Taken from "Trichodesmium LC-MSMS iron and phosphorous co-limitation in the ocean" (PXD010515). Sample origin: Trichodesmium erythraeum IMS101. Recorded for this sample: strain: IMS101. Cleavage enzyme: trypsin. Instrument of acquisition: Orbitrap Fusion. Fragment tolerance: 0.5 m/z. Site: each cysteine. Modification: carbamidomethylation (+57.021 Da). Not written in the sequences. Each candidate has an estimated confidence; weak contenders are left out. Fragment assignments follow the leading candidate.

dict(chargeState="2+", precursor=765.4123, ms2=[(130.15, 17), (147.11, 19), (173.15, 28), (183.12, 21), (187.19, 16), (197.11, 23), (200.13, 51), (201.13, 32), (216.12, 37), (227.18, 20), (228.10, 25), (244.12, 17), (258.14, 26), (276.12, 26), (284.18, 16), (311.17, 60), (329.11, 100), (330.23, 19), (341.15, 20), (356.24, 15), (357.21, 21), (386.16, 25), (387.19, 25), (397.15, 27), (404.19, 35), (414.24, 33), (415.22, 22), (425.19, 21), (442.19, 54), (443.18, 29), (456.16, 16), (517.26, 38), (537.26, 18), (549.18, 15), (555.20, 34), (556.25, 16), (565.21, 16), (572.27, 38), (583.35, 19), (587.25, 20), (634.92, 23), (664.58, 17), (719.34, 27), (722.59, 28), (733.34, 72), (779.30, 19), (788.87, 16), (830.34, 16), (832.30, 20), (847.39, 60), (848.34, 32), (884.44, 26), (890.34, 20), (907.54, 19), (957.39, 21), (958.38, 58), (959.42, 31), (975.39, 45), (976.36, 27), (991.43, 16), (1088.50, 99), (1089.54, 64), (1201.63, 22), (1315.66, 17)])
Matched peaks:
y(1): 147.11
a(2): 187.19
b(2)-H2O: 197.11
y(2)-H2O: 258.14
y(2): 276.12
b(3)-H2O: 311.17
b(3): 329.11
y(3)-H2O: 386.16
y(3): 404.19
a(4): 414.24
b(4)-NH3: 425.19
b(4): 442.19
y(4): 517.26
b(5)-H2O: 537.26
b(5): 555.20
b(5) isotope: 556.25
y(6): 733.34
b(7)-H2O: 779.30
y(7)-NH3: 830.34
y(7): 847.39
y(7) isotope: 848.34
b(8): 884.44
y(8)-H2O: 957.39
y(8)-NH3: 958.38
y(8)-NH3 isotope: 959.42
y(8): 975.39
y(8) isotope: 976.36
y(9): 1088.50
y(9) isotope: 1089.54
y(10): 1201.63
y(11): 1315.66
Shortlist:
#1 ITNILQNSEIQEK, 0.99
Mods: none
Chemical formula: C65H112N18O24
Precursor error: +0.2 ppm
Share of listed intensity explained: 61%
Protein match: Glycosyl transferase, group 1 (Tery_2524, Q111U5)
Residues: 342-354
Protein's organism: Trichodesmium erythraeum
Residues whose order the peaks leave open: I1-T2